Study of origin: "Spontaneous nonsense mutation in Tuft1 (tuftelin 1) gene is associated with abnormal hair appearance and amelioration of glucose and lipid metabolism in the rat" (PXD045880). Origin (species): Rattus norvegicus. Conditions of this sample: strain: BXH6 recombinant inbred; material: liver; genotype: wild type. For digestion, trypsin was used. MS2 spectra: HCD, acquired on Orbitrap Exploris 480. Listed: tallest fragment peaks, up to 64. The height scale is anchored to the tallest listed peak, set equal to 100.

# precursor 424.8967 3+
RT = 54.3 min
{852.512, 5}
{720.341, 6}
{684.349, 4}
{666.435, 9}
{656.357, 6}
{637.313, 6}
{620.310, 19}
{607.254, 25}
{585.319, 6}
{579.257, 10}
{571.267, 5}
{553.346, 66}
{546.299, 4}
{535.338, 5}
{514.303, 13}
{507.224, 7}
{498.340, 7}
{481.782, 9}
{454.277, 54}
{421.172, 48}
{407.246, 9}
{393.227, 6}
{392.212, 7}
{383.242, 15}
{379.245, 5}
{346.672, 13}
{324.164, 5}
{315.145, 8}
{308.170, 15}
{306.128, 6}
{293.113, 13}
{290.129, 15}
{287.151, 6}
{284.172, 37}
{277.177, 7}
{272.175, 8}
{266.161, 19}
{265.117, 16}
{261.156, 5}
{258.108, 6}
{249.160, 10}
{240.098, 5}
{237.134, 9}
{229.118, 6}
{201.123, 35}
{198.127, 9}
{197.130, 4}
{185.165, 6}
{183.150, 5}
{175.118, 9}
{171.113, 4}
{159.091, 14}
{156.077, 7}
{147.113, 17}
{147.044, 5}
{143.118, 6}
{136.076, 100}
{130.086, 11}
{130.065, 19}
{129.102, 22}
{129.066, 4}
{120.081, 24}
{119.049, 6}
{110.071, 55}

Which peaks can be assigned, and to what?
{"imm H": 110.071, "y1-H2O": 129.102, "y1-NH3": 130.086, "imm Y": 136.076, "int VA-CO": 143.118, "y1": 147.113, "imm W": 159.091, "int VA": 171.113, "int VH": 237.134, "int EQ-H2O": 240.098, "int EQ": 258.108, "a2": 265.117, "y2-H2O": 266.161, "y5^2+": 277.177, "y2": 284.172, "int QW-CO": 287.151, "b2": 293.113, "int AVH": 308.170, "int QW": 315.145, "y3": 383.242, "b3": 421.172, "y4": 454.277, "y9-H2O^2+": 546.299, "y5": 553.346, "a4": 579.257, "b4": 607.254, "y6": 666.435, "b5": 720.341, "y7": 852.512}

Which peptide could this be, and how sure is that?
{"YEQWIVAVHK": 0.99}

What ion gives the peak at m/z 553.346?
The ion y5 gives the peak at m/z 553.346; it corresponds to the last 5 residues (VAVHK), charge 1+.